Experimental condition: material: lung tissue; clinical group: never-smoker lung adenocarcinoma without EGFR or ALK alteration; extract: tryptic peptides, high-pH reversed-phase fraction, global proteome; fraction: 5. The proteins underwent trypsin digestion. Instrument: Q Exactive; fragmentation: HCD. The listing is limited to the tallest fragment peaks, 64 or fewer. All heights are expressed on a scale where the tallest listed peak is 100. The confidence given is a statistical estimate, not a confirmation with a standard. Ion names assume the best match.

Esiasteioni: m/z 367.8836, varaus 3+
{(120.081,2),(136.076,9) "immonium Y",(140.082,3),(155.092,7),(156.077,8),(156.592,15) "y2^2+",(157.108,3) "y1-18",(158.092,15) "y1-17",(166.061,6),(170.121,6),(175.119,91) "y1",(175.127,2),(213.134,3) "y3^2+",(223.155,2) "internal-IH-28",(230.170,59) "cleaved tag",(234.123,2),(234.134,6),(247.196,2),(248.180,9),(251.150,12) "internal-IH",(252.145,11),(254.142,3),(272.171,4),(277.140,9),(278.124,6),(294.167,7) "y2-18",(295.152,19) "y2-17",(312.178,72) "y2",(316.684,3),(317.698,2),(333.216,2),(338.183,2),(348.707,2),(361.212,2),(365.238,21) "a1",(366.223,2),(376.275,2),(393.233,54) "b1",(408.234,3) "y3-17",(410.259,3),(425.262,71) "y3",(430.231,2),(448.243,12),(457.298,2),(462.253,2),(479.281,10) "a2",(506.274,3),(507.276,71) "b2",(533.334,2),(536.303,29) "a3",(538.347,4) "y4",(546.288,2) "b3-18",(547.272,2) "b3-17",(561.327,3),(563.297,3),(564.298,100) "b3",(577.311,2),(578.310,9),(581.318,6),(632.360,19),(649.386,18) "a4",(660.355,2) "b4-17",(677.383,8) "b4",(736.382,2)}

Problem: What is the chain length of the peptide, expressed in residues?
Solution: Residues: 7.

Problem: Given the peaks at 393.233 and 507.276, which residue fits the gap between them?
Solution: That is a gap of 114.043, so it matches asparagine (N) (residue mass 114.043).

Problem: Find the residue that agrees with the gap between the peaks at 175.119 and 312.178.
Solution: Measured gap 137.059 versus residue mass 137.059: a match to histidine (H).

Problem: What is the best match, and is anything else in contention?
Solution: (+229.16)-YNGLIHR
Posterior probability: 99%
Could also be: none in contention

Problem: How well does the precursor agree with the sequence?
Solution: Error -0.4 ppm vs. calculated m/z 367.8837.

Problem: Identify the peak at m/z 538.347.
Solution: The ion observed at m/z 538.347 is y4. It represents the last 4 residues (LIHR), charge 1+.

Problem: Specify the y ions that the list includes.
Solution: y1, y2, y3 and y4.

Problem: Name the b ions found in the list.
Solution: b1, b2, b3 and b4.